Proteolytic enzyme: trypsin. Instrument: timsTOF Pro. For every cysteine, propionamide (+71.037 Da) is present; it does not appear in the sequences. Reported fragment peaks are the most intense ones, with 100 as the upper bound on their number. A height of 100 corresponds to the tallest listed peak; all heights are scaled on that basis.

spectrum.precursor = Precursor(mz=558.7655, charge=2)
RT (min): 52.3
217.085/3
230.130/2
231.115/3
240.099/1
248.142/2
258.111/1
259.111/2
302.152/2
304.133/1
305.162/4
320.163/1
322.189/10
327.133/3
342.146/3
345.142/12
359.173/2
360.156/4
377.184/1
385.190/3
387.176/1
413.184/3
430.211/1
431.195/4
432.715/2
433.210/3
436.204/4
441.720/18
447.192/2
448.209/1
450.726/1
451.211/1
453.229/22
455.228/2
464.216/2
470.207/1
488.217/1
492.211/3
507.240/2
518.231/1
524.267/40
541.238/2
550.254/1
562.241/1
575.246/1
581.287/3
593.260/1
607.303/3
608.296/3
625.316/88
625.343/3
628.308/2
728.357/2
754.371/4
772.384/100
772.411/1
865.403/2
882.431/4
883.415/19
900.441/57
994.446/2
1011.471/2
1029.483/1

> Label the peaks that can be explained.
- 322.189: y2 +FR
- 453.229: y3 +M
- 524.267: y4 +A
- 625.316: y5 +T
- 772.384: y6 +F
- 900.441: y7 +Q
- 450.726: y7 2+
- 1029.483: y8 +E
- 217.085: b2 +SE
- 345.142: b3 +Q
- 492.211: b4 +F
- 593.260: b5 +T
- 305.162: y2-NH3
- 436.204: y3-NH3
- 507.240: y4-NH3
- 607.303: y5-H2O
- 754.371: y6-H2O
- 882.431: y7-H2O
- 883.415: y7-NH3
- 441.720: y7-H2O 2+
- 1011.471: y8-H2O
- 327.133: b3-H2O
- 575.246: b5-H2O
- 464.216: a4
- 550.254: p-NH3 2+
- 240.099: internal EQ-H2O
- 258.111: internal EQ
- 302.152: internal FTA-H2O
- 304.133: internal TAM
- 320.163: internal FTA
- 359.173: internal QFT-H2O
- 377.184: internal QFT

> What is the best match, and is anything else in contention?
SEQFTAMFR
How sure: 99%

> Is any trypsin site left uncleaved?
No missed cleavages.

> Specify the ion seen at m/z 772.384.
The peak at m/z 772.384 is assigned to y6, which represents the last 6 residues (FTAMFR), charge 1+.